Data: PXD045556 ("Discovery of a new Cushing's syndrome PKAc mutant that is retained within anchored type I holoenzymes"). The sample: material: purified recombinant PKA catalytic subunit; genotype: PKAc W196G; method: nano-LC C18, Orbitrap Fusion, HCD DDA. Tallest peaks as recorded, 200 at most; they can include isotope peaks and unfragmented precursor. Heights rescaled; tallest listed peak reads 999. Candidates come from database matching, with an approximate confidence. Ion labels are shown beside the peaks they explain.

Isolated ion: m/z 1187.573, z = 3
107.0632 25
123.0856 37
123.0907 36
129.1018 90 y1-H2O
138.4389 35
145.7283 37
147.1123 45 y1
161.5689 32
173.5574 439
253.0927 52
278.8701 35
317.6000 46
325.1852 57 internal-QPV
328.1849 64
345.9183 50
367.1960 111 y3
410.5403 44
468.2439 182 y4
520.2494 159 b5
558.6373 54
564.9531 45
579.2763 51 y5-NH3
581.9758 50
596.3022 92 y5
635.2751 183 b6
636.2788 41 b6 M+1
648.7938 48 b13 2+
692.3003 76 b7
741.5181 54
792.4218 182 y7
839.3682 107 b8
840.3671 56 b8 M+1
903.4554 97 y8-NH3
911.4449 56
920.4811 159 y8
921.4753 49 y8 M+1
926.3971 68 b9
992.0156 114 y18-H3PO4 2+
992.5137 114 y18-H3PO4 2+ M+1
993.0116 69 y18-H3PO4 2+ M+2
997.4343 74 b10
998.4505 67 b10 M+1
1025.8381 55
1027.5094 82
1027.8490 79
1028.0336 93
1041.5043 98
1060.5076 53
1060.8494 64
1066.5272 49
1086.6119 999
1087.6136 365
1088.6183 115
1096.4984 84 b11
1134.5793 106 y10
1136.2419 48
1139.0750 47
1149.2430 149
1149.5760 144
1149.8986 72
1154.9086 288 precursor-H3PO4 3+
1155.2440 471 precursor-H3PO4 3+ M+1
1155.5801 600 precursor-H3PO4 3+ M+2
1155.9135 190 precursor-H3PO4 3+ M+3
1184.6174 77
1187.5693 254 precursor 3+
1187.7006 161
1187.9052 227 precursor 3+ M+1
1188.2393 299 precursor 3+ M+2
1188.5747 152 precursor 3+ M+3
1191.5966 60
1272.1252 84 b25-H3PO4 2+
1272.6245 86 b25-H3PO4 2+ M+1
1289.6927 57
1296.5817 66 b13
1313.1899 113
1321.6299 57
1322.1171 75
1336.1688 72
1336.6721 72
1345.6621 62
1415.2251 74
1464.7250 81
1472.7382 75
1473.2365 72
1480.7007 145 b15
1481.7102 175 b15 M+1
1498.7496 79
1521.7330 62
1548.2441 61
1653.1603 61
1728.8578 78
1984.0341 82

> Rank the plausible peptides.
GPLDHDGFSAVEAIAPGVIERQS(+79.97)VDQPVQTGYK
Confidence in the match: confident, 99%
Other candidates: none in contention

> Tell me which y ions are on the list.
y1, y3, y4, y5, y7, y8 and y10.

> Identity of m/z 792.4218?
The annotation at m/z 792.4218 is y7, which stands for the last 7 residues (PVQTGYK), charge 1+.